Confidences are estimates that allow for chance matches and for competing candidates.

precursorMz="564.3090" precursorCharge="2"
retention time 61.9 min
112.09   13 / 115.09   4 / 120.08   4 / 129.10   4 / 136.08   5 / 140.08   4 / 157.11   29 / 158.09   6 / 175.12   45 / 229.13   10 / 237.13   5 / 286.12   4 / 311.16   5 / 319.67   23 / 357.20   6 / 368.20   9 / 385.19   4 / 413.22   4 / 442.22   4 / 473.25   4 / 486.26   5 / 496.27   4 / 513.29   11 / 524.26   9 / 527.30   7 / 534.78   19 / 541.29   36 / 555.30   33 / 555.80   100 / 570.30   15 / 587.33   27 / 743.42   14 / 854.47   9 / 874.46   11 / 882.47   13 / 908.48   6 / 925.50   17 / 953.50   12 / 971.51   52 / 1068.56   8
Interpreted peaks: 175.12 -> y1 +R, 587.33 -> y5, 743.42 -> y7 +GV, 874.46 -> y8 +M, 971.51 -> y9 +P, 486.26 -> y9^2, 442.22 -> b4, 541.29 -> b5 +V, 319.67 -> b6^2 +P, 368.20 -> b7^2 +P, 882.47 -> b8 +F, 953.50 -> b9 +A, 157.11 -> y1-H2O, 158.09 -> y1-NH3, 229.13 -> y2-NH3, 473.25 -> y4-NH3, 570.30 -> y5-NH3, 237.13 -> b2-NH3, 524.26 -> b5-NH3, 311.16 -> b6-NH3^2, 513.29 -> a5, 854.47 -> a8, 925.50 -> a9, 555.30 -> parent-H2O^2, 555.80 -> parent-NH3^2, 286.12 -> internal PMG, 385.19 -> internal PMGV, 413.22 -> internal PPFA, 112.09 -> immonium R-NH3, 120.08 -> immonium F
Candidate: RPMGVPPFAR (very high)
PTMs: none; Molecular formula: C51H82N16O11S; Precursor mass error: -3.1 ppm; Cleavages seen: 9 of 9; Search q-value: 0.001; Protein: Mammalian ependymin-related protein 1 (DPMN_088272, A0A9D4KTT8); Protein positions: 102-111; Precursor neutral mass: 1126.603 Da; Peptide ends: one end was not made by the enzyme; Residues whose order the peaks leave open: none

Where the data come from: Source organism: Dreissena rostriformis bugensis. Sample details: material: digestive gland. For digestion, trypsin was used. The mass spectrometer was Q Exactive HF-X.